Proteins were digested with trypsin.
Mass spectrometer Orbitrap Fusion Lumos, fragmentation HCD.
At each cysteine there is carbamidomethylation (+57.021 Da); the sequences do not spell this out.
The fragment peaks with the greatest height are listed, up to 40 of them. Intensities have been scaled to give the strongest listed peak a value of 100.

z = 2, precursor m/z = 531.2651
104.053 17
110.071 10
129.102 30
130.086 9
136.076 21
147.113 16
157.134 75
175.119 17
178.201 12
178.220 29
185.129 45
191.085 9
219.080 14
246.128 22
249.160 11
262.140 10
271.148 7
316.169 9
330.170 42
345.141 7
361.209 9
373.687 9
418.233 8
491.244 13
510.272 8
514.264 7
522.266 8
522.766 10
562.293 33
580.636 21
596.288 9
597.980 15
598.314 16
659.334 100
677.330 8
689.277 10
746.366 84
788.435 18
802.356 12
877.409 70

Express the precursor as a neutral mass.
M = (m/z − 1.00728) × 2 = 1060.516 Da.

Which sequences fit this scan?
ALMSPAGMQR (confidence 0.99)

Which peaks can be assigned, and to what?
y6: 659.334
y7: 746.366
a2: 157.134
y8: 877.409
b2: 185.129
y6^2: 330.170
imm(M): 104.053
y1: 175.119
int. MS: 219.080
y4: 491.244
parent-H2O^2 M+1: 522.766
y7^2: 373.687
int. MS-CO: 191.085
b3: 316.169
parent-H2O^2: 522.266

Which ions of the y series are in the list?
y1, y4, y6, y7 and y8.

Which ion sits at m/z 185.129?
You are looking at b2 at m/z 185.129, which corresponds to the first 2 residues (AL), charge 1+.